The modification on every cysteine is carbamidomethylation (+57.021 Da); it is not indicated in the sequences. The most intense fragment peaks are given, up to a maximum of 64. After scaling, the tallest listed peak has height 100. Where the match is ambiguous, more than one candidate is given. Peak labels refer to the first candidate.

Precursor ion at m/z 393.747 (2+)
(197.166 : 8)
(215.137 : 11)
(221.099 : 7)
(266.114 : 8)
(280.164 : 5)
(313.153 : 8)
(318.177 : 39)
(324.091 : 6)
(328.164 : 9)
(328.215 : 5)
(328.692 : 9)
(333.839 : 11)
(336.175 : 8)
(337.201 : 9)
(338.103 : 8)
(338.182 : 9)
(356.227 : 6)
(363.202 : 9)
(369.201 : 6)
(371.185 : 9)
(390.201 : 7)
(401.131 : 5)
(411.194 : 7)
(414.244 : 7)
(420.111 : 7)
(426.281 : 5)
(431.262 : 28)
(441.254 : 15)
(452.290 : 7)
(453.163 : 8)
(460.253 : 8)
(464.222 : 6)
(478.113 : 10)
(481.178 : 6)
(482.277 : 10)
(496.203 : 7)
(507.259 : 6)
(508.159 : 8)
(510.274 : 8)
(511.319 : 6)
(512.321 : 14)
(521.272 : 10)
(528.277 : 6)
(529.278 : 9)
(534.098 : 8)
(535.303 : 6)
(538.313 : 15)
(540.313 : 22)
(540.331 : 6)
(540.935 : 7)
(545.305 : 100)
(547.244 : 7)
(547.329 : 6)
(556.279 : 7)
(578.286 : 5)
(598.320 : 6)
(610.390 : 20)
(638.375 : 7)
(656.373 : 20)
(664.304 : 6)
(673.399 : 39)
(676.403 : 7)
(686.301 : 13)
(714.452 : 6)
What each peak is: 318.177 y(4); 328.692 y(7)-NH3^2; 337.201 y(7)^2; 356.227 b(3); 431.262 y(5); 452.290 b(4)-NH3; 528.277 y(6)-NH3; 545.305 y(6); 656.373 y(7)-NH3; 673.399 y(7)
Matches:
* LKNLGGGK	95%
Modifications: none | Chemical formula: C34H63N11O10 | Theoretical neutral mass: 785.4759 Da | Share of listed intensity explained: 37% | Source protein: Signal recognition particle protein (srp, A0A0H3CCF4) | Organism: Caulobacter vibrioides | Measured neutral mass: 785.479 Da

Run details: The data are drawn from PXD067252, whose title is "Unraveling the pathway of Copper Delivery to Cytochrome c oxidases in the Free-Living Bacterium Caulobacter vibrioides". This one is from Caulobacter vibrioides NA1000. Recorded for this sample: strain: NA1000; material: whole cells. The protein sample was treated with trypsin for digestion. Spectrometer: timsTOF Pro.